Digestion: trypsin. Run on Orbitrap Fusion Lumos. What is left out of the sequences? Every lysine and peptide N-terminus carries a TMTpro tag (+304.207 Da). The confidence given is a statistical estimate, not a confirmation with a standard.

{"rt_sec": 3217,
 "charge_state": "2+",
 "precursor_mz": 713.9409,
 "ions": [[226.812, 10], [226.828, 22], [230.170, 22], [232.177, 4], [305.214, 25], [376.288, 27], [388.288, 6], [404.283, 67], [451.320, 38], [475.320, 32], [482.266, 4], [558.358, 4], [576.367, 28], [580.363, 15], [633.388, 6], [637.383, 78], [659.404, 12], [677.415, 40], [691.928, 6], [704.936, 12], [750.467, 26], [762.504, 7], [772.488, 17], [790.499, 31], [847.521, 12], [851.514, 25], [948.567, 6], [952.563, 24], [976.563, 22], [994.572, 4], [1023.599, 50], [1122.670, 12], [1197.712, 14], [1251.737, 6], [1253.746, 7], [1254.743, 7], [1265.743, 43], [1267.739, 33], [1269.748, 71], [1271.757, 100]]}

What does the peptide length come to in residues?
The peptide is 8 residues long.

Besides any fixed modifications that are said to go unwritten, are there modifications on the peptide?
No modification to report.

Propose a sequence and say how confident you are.
  VATTIGEK: secure

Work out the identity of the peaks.
305.214 cleaved tag, 376.288 a1+, 404.283 b1+, 451.320 y1+, 475.320 b2+, 558.358 b3-H2O+, 576.367 b3+, 580.363 y2+, 637.383 y3+, 659.404 b4-H2O+, 677.415 b4+, 704.936 precursor-H2O++, 750.467 y4+, 762.504 a5+, 772.488 b5-H2O+, 790.499 b5+, 847.521 b6+, 851.514 y5+, 948.567 a7+, 952.563 y6+, 976.563 b7+, 1023.599 y7+

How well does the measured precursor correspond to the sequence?
Error in ppm: -1.1 (calculated m/z 713.9417).

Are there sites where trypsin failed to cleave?
The peptide contains none.

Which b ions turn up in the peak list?
b1, b2, b3, b4, b5, b6 and b7.